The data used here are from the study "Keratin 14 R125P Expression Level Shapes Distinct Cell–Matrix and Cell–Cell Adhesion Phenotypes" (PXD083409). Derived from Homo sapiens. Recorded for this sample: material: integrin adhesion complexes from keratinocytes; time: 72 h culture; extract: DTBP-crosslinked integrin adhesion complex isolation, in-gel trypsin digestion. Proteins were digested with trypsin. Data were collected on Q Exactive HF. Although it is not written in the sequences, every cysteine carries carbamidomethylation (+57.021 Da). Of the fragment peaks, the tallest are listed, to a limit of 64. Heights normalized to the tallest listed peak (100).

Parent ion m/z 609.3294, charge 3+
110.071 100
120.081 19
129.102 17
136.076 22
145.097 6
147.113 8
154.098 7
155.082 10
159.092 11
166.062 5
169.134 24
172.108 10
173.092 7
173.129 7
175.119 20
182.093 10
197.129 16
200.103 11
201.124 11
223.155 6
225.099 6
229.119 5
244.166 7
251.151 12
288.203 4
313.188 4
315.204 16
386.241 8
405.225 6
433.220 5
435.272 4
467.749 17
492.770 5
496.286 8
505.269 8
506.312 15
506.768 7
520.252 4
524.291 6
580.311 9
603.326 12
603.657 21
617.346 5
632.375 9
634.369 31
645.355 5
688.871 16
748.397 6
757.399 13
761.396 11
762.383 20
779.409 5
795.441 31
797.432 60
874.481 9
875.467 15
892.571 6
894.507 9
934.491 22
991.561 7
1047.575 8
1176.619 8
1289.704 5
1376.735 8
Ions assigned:
175.119	y1 +R
288.203	y2 +L
435.272	y3 +F
506.312	y4 +A
634.369	y5 +Q
797.432	y6 +Y
934.491	y7 +H
467.749	y7++
1047.575	y8 +L
524.291	y8++
1176.619	y9 +E
1289.704	y10 +L
645.355	y10++
1376.735	y11 +S
688.871	y11++
757.399	y12++ +H
505.269	y12+++
200.103	b2 +QA
313.188	b3 +L
779.409	b7
617.346	y5-NH3
748.397	y12-H2O++
182.093	b2-H2O
433.220	b4-NH3
520.252	b5-NH3
761.396	b7-H2O
762.383	b7-NH3
874.481	b8-H2O
875.467	b8-NH3
506.768	b9-NH3++
172.108	a2
603.326	p-H2O+++
603.657	p-NH3+++
173.129	internal-SL-CO
201.124	internal-SL
223.155	internal-LH-CO
225.099	internal-HS
251.151	internal-LH
110.071	Imm-H
120.081	Imm-F
136.076	Imm-Y
Likeliest peptide: QALHSLELHYQAFLR - 99%
Modifications: none | Calculated mass: 1824.9635 Da | Explained intensity: 71% | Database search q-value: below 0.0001 | Source protein: Plectin (PLEC, Q15149) | Protein positions: 1061-1075 | Measured neutral mass: 1824.966 Da | Residues whose order the peaks leave open: Q1-A2